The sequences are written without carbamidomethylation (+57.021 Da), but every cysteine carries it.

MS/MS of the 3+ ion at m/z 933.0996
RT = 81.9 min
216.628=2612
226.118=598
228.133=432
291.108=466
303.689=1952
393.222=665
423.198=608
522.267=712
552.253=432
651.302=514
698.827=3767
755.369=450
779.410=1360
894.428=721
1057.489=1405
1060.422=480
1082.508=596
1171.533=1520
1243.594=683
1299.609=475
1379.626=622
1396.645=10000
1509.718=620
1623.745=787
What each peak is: y3 (393.22) | y4 (522.27) | y5 (651.30) | y6 (779.41) | y7 (894.43) | y8 (1057.49) | y9 (1171.53) | y10 (1299.61) | y11 (1396.65) | y11++ (698.83) | y12 (1509.72) | y12++ (755.37) | y13 (1623.75) | y11-NH3 (1379.63) | b6-H2O (423.20) | int(PQ) (226.12) | int(LN) (228.13)
Possible peptides:
  GTGPGAEM(+15.99)TGWLNLPQNYDKEEFAR - 90%
Formula: C122H181N33O41S
Calculated monoisotopic mass: 2796.2813 Da
Precursor error: -1.6 ppm
Explained intensity: 78%
Bonds covered: 11 of 24
Source protein: Glucose-6-phosphate isomerase (pgi, Q9X670)
Residues whose order the peaks leave open: G1-L12, F23-R25

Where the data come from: Taxon: Streptococcus mutans serotype C. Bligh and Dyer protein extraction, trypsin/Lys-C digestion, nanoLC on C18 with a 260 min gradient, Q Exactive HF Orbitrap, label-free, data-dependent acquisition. Experimental condition: material: cytoplasmic membrane; medium: Terleckyj defined medium; genotype: wild type. Protease for the digest: trypsin. The spectra were recorded on Q Exactive HF.